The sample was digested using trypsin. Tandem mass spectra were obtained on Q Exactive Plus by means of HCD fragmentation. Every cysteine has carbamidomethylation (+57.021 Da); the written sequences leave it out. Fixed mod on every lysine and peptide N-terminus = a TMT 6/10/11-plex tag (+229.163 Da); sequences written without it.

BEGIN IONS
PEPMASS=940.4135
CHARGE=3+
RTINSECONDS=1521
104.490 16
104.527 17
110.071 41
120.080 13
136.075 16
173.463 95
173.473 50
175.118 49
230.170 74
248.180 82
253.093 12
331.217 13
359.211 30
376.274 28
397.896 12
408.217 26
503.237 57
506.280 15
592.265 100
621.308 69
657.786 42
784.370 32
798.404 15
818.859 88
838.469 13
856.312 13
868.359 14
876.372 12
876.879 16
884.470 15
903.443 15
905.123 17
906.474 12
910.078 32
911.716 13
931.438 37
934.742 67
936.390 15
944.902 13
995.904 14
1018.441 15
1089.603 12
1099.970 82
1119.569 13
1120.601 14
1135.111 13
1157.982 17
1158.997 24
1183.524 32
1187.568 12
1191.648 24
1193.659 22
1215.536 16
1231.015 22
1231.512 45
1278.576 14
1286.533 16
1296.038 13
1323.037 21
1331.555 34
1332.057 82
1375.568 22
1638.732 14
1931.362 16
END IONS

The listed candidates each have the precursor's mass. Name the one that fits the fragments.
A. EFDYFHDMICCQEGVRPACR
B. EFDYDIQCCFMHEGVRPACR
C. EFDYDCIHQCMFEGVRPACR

The answer is EFDYFHDMICCQEGVRPACR, option A. Count of matched b and y ions: 18 for A, 11 for B and 11 for C.

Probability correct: 99%
Interpreted peaks: {"592.265": "b7++", "818.859": "y13++", "1099.970": "y17++", "230.170": "intact tag", "621.308": "b3", "934.742": "p-NH3+++", "503.237": "y4", "175.118": "y1", "1231.512": "y19++ iso1", "657.786": "b8++", "110.071": "imm. H", "931.438": "b5", "1183.524": "b7", "784.370": "b4", "359.211": "b1", "408.217": "y7++", "1158.997": "b16++", "1231.015": "y19++", "1375.568": "y11-NH3", "876.879": "y14++ iso1", "136.075": "imm. Y", "1215.536": "y10-NH3", "1018.441": "y16++", "798.404": "y7-NH3", "506.280": "b2", "936.390": "y15-NH3++", "903.443": "a5", "944.902": "y15++", "331.217": "a1", "120.080": "imm. F", "876.372": "y14++", "253.093": "internal HD"}